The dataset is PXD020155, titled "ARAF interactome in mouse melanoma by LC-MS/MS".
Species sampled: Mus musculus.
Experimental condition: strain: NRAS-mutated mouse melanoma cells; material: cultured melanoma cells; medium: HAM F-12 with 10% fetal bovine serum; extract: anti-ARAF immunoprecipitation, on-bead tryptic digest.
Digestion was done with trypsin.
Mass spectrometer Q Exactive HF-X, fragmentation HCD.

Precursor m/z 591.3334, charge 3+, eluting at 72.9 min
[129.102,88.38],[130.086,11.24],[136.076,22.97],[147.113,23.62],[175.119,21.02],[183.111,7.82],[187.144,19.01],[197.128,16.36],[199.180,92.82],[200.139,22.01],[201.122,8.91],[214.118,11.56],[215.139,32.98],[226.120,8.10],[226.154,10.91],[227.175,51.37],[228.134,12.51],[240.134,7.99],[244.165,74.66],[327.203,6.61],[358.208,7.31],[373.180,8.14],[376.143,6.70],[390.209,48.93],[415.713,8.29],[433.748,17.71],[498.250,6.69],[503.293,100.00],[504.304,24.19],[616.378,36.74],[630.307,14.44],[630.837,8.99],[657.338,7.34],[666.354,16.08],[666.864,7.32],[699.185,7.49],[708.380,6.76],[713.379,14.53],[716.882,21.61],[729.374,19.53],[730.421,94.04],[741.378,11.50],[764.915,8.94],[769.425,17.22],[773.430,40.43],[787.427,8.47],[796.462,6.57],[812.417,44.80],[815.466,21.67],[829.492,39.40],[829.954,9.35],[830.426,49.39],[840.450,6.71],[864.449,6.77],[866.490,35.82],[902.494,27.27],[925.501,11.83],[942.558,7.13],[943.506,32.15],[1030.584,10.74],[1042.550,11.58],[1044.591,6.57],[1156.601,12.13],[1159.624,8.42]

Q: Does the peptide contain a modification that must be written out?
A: Negative.

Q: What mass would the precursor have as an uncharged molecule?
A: In daltons, 1770.978, from (m/z − 1.00728) × 3.

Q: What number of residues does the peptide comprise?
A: The peptide is 16 residues long.

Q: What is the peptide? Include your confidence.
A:
1. TKGVDEVTIVNILTNR (99%)

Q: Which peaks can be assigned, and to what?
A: 175.119: y1 | 327.203: int(IVN) | 373.180: y3-NH3 | 390.209: y3 | 415.713: b8^2+ | 503.293: y4 | 616.378: y5 | 630.307: b6 | 729.374: b7 | 730.421: y6 | 812.417: b8-H2O | 829.492: y7 | 830.426: b8 | 925.501: b9-H2O | 942.558: y8 | 943.506: b9 | 1156.601: b11